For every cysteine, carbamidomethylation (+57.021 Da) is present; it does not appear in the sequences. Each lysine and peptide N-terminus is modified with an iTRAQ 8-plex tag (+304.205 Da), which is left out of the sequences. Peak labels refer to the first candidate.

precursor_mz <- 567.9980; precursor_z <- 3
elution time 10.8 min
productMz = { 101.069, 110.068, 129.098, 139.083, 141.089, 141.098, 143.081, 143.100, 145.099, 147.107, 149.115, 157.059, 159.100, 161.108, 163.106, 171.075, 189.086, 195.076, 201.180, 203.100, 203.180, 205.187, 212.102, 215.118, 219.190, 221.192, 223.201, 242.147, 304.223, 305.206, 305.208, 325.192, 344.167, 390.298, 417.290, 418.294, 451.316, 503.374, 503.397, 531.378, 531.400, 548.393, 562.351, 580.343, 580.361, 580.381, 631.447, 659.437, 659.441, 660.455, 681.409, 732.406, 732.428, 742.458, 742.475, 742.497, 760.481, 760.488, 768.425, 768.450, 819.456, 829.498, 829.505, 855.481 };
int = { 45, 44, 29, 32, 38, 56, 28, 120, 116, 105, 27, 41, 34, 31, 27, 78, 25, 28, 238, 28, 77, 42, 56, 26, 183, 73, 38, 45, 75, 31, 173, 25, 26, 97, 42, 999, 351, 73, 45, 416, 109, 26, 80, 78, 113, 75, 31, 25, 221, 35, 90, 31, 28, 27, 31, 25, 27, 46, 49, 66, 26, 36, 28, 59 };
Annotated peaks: 171.08 TS-H2O internal, 189.09 TS internal, 390.30 a_1, 418.29 b_1, 451.32 y_1, 531.38 b_2, 562.35 y_2-H2O, 580.36 y_2, 631.45 a_3, 659.44 b_3, 681.41 y_3, 742.48 b_4-H2O, 760.49 b_4, 768.45 y_4, 829.51 b_5-H2O, 855.48 y_5
Candidate sequences:
1) LLQTSSSTEK (99%)
Elemental formula: C59[13C]14H128N18[15N]2O25 | Theoretical neutral mass: 1700.9770 Da | Precursor mass error: -2.8 ppm

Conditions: The sample was obtained from Arachis hypogaea. The sample: run type: fraction series; material: shell; extract: high-pH reversed-phase peptide fraction; itraq channels: mixed treatment conditions. Cleavage enzyme: trypsin. For these measurements the instrument was TripleTOF 5600.